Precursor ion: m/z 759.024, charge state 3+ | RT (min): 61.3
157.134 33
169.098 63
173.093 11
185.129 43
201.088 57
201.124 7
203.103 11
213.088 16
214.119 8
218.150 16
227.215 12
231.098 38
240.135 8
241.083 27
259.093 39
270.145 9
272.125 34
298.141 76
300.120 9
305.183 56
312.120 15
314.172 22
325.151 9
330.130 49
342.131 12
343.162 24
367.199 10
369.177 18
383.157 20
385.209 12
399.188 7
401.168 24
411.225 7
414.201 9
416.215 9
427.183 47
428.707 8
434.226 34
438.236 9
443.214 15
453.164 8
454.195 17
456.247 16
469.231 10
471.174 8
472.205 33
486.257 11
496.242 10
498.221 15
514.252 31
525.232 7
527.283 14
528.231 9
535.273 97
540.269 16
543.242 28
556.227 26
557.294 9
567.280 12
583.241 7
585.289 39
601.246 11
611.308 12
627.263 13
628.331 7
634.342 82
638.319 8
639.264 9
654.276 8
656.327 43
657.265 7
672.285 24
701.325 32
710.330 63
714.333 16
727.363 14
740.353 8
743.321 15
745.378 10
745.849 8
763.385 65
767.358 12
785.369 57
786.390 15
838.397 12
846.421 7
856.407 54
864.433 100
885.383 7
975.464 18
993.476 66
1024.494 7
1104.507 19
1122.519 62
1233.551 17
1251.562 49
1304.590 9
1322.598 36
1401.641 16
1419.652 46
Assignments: {"a_2": 157.13, "AP internal": 169.10, "AE-CO internal": 173.09, "b_2": 185.13, "AE internal": 201.09, "y_2-NH3": 201.12, "ET-CO internal": 203.10, "ET-H2O internal": 213.09, "AAA internal": 214.12, "y_2": 218.15, "ET internal": 231.10, "APA internal": 240.14, "EE-H2O internal": 241.08, "EE internal": 259.09, "EAA internal": 272.13, "EAP internal": 298.14, "y_3": 305.18, "AEE-H2O internal": 312.12, "b_3": 314.17, "AEE internal": 330.13, "EAAA internal": 343.16, "AEAP internal": 369.18, "AEEA internal": 401.17, "y_4-H2O": 416.22, "PAEE internal": 427.18, "y_4": 434.23, "b_4": 443.21, "a_5": 486.26, "b_5-H2O": 496.24, "b_5": 514.25, "y_5": 535.27, "PAEEE internal": 556.23, "a_6": 557.29, "b_6-H2O": 567.28, "b_6": 585.29, "a_7": 628.33, "y_6": 634.34, "b_7-H2O": 638.32, "b_7": 656.33, "y_13-H2O^2": 701.33, "y_13^2": 710.33, "y_7-H2O": 745.38, "y_14^2": 745.85, "y_7": 763.39, "b_8-H2O": 767.36, "b_8": 785.37, "b_9-H2O": 838.40, "y_8-H2O": 846.42, "b_9": 856.41, "y_8": 864.43, "y_9-H2O": 975.46, "y_9": 993.48, "b_11": 1024.49, "y_10-H2O": 1104.51, "y_10": 1122.52, "y_11-H2O": 1233.55, "y_11": 1251.56, "y_12-H2O": 1304.59, "y_12": 1322.60, "y_13-H2O": 1401.64, "y_13": 1419.65}
Hits:
  LAEEAAAEAPAEEETEVTESAK - 0.99
Formula: C94H151N23O42; Calculated mass: 2274.0387 Da; Intensity explained: 80%; Organism: Danio rerio; Precursor neutral mass: 2274.050 Da; Order not fixed by the main ion series: L1-A2, A21-K22

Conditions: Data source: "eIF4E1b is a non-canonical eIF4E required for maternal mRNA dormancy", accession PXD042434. Sample origin: Danio rerio. The peptides result from digestion with trypsin. Fragmentation by HCD.